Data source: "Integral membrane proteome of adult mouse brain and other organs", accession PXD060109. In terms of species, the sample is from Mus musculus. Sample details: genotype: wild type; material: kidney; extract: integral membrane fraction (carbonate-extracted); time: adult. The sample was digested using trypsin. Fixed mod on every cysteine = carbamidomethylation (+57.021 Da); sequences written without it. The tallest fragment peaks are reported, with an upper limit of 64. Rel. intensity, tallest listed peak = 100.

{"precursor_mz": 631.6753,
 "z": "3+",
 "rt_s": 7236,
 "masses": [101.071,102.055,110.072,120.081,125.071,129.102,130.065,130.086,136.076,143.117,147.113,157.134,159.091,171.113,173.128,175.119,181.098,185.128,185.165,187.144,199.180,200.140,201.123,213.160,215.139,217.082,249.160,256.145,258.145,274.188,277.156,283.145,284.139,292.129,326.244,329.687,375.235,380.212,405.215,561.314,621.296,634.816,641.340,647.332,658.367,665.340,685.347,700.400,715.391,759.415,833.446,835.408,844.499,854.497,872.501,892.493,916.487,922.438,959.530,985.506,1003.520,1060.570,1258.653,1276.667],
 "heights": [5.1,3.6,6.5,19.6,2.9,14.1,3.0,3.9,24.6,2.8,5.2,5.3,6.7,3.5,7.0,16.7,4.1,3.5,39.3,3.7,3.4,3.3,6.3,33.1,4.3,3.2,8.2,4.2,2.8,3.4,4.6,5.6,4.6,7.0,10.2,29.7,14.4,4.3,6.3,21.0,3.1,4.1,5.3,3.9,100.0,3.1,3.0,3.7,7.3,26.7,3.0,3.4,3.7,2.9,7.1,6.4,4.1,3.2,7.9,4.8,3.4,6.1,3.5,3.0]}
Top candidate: IVLYQTDTSLTPWTVR
Est. probability: 99%
Modified residues: none
Formula: C87H137N21O26
Backbone bonds with an ion: 11 of 15
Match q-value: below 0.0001
Species: Mus musculus
Stretches of unproven order: I1-V2, Y4-D7
Peak assignments: 101.071 imm(Q) | 136.076 imm(Y) | 159.091 imm(W) | 173.128 int SL-CO | 175.119 y1 | 185.165 a2 | 187.144 int LT-CO | 201.123 int SL | 213.160 b2 | 215.139 int LT | 217.082 int TD | 249.160 int LY-CO | 256.145 int PW-CO | 274.188 y2 | 277.156 int LY | 284.139 int PW | 292.129 int YQ | 326.244 b3 | 329.687 y5²⁺ | 375.235 y3 | 380.212 y6²⁺ | 405.215 int LYQ | 561.314 y4 | 641.340 y5-NH3 | 658.367 y5 | 700.400 b6-H2O | 759.415 y6 | 833.446 b7 | 872.501 y7 | 959.530 y8 | 1060.570 y9 | 1258.653 y11-H2O